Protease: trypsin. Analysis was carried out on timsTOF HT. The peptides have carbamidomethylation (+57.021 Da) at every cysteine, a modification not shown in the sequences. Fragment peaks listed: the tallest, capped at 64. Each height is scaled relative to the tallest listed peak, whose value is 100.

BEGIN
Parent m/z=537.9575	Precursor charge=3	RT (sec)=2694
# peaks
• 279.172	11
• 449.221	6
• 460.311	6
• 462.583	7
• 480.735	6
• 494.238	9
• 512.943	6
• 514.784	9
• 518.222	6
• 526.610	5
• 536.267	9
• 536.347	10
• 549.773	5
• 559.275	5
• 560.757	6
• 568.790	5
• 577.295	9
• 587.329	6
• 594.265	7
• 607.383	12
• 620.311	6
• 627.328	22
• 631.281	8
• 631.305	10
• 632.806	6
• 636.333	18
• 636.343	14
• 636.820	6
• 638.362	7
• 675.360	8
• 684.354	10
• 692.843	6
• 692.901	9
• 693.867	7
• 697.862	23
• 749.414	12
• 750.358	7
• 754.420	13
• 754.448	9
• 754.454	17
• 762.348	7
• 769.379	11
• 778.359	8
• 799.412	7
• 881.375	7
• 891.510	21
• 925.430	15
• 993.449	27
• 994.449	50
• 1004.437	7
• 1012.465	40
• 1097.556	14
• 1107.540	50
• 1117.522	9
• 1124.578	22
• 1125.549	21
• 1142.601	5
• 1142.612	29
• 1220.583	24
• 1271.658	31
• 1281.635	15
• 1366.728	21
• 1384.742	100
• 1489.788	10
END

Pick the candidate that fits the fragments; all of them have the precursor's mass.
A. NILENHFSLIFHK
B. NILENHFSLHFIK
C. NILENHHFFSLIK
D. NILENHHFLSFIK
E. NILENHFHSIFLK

C. Tally of matched b and y ions: 7 for A, 7 for B, 11 for C, 9 for D and 8 for E.

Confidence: 0.99
Annotation: 460.31 (y4) | 494.24 (b8-H2O²⁺) | 514.78 (y8²⁺) | 607.38 (y5) | 620.31 (b10²⁺) | 627.33 (y10-H2O²⁺) | 636.33 (y10²⁺) | 684.35 (y11-NH3²⁺) | 749.41 (y12²⁺) | 754.45 (y6) | 891.51 (y7) | 1142.61 (y9) | 1271.66 (y10) | 1366.73 (y11-H2O) | 1384.74 (y11)